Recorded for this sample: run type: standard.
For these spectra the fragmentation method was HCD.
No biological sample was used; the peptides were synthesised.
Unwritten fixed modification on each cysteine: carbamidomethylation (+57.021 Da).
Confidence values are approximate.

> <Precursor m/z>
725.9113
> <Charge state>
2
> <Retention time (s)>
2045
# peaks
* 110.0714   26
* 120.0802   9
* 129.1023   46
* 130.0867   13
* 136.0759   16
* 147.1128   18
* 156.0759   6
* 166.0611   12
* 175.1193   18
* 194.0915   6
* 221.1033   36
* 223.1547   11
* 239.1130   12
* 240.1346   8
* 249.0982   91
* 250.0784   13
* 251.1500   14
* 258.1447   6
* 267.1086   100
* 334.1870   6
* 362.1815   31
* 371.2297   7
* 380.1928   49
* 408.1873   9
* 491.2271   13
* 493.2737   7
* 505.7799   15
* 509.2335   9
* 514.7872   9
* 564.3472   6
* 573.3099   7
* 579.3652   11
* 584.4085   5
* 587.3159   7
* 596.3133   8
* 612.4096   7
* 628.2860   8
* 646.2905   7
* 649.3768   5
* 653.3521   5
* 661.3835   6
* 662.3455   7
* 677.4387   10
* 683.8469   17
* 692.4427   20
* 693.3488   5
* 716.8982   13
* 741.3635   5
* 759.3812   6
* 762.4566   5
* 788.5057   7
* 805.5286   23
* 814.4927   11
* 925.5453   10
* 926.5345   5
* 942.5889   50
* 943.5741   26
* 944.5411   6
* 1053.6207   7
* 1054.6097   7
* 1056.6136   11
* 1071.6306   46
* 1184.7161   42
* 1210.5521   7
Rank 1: EHLEHLLRYLK
Confidence: 99%
Alternatives: n/a
Modified residues: none; Calculated mass: 1449.8092 Da; Matched intensity: 73%; Bonds covered: 10 of 10; Neutral mass: 1449.808 Da
Annotated peaks: 147.1128 is y1; 579.3652 is y4; 692.4427 is y5; 805.5286 is y6; 942.5889 is y7; 1071.6306 is y8; 1184.7161 is y9; 661.3835 is y10²⁺; 267.1086 is b2; 380.1928 is b3; 509.2335 is b4; 646.2905 is b5; 759.3812 is b6; 514.7872 is b8²⁺; 596.3133 is b9²⁺; 129.1023 is y1-H2O; 130.0867 is y1-NH3; 788.5057 is y6-NH3; 925.5453 is y7-NH3; 1053.6207 is y8-H2O; 1054.6097 is y8-NH3; 249.0982 is b2-H2O; 362.1815 is b3-H2O; 491.2271 is b4-H2O; 628.2860 is b5-H2O; 741.3635 is b6-H2O; 505.7799 is b8-H2O²⁺; 587.3159 is b9-H2O²⁺; 239.1130 is a2; 716.8982 is precursor-H2O²⁺; 223.1547 is internal HL-CO; 251.1500 is internal HL; 493.2737 is internal LEHL; 110.0714 is immonium H; 136.0759 is immonium Y